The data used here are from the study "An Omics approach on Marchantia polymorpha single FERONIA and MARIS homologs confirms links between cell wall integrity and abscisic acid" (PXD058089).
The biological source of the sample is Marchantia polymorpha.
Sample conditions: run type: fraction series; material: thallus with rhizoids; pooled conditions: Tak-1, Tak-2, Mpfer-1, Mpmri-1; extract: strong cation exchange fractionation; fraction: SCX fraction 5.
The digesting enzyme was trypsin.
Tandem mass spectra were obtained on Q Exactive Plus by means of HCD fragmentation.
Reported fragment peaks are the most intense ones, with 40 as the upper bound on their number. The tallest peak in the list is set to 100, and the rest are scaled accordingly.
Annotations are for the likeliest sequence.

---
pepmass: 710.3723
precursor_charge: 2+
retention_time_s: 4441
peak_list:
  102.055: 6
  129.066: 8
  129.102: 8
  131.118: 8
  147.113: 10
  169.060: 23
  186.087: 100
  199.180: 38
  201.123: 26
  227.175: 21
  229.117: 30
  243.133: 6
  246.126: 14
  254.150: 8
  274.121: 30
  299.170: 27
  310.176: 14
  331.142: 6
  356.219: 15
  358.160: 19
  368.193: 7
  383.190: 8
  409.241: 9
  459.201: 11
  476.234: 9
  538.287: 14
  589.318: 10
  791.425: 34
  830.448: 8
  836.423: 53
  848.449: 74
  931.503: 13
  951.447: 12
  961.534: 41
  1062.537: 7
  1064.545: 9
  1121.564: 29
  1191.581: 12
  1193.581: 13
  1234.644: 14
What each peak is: 147.113 = y1; 310.176 = y2; 409.241 = y3; 538.287 = y4; 791.425 = y7; 848.449 = y8; 961.534 = y9; 1121.564 = y10; 1234.644 = y11; 186.087 = b2; 299.170 = b3; 459.201 = b4; 129.102 = y1-H2O; 169.060 = b2-NH3; 246.126 = internal LC(cam)-CO; 254.150 = internal PGV; 274.121 = internal LC(cam); 331.142 = internal C(cam)LG; 383.190 = internal PGVE; 102.055 = E immonium
Match: GQLC(cam)LGPGVEVYK
Estimated probability: 0.99
Modified residues: carbamidomethylation on C4 | Calculated monoisotopic mass: 1418.7228 Da | Matched intensity: 60% | Cleavages seen: 9 of 12 | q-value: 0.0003 | Observed mass: 1418.730 Da | Order not fixed by the main ion series: G1-Q2, P7-V9
Likely co-fragmented peptide: VEEMTQILEAEK, 2+, precursor 710.35. Ions: 229.117 = b2; 358.160 = b3; 476.234 = y4; 589.318 = y5; 931.503 = y8